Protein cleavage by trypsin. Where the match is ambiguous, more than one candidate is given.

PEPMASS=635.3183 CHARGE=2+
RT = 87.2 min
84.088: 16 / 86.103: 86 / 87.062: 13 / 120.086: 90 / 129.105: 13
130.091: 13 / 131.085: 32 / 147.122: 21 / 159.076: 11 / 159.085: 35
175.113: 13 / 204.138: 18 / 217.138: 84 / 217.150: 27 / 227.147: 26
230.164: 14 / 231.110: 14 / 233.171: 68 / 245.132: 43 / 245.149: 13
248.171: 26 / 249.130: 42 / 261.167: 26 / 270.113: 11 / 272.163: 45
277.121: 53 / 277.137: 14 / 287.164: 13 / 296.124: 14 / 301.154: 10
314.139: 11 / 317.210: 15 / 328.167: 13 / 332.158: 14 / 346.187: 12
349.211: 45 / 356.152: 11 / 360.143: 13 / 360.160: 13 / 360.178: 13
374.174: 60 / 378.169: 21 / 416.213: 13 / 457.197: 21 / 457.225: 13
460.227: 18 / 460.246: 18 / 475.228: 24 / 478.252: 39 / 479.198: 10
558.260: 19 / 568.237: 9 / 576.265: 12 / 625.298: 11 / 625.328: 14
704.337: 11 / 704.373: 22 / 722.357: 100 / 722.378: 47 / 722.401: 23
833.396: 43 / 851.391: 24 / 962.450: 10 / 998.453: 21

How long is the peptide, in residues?
Peptide length = 11 residues.

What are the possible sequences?
- SALFEPFETTK [99%]

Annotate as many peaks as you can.
129.105 → y1-H2O
130.091 → y1-NH3
131.085 → a2
159.076 → b2
248.171 → y2
272.163 → b3
349.211 → y3
360.160 → int. FET-H2O
374.174 → int. FEP
378.169 → int. FET
460.246 → y4-H2O
475.228 → int. PFET
478.252 → y4
576.265 → int. PFETT
625.328 → y5
704.373 → y6-H2O
722.378 → y6
833.396 → y7-H2O
851.391 → y7
998.453 → y8

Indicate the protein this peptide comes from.
Sensor histidine kinase FlgS (flgS, O25026, Helicobacter pylori), residues 331 to 341.